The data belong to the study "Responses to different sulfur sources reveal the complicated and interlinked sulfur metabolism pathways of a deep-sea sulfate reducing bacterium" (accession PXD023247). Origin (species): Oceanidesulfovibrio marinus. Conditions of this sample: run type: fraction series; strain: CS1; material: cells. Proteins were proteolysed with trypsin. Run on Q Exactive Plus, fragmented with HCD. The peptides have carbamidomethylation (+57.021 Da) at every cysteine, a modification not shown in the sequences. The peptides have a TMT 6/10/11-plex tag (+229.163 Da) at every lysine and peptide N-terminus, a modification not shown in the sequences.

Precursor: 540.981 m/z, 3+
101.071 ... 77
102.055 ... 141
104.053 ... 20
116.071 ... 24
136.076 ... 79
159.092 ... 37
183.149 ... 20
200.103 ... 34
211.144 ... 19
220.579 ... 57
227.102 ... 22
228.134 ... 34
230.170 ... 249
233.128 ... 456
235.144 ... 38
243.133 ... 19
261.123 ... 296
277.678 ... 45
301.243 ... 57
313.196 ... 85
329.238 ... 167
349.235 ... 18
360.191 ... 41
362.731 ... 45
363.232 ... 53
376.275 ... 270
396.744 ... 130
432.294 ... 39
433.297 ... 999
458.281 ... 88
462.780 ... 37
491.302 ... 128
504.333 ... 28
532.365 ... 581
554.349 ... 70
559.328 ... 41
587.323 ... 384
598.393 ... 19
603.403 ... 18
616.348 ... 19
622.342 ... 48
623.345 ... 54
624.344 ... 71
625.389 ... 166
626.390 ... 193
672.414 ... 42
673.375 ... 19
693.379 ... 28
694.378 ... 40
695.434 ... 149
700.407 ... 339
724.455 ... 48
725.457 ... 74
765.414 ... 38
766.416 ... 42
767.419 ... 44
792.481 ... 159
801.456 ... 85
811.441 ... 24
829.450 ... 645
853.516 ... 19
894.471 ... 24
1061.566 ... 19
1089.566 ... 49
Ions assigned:
376.28 → y1
433.30 → y2
532.37 → y3
695.43 → y4
792.48 → y5
396.74 → y5++
329.24 → b1
458.28 → b2
587.32 → b3
700.41 → b4
829.45 → b5
1089.57 → b7
811.44 → b5-H2O
301.24 → a1
559.33 → a3
672.41 → a4
801.46 → a5
1061.57 → a7
227.10 → int EP
233.13 → int PY-CO
243.13 → int EL
261.12 → int PY
360.19 → int PYV
102.06 → imm(E)
136.08 → imm(Y)
230.17 → whole tag
Proposed sequence: VEELEPYVGK 99%
Modified residues: only the fixed ones | Molecular formula: C69[13C]8H123N13[15N]2O22 | Calculated mass: 1619.9176 Da | Bonds covered: 9 of 9 | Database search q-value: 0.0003 | Measured neutral mass: 1619.921 Da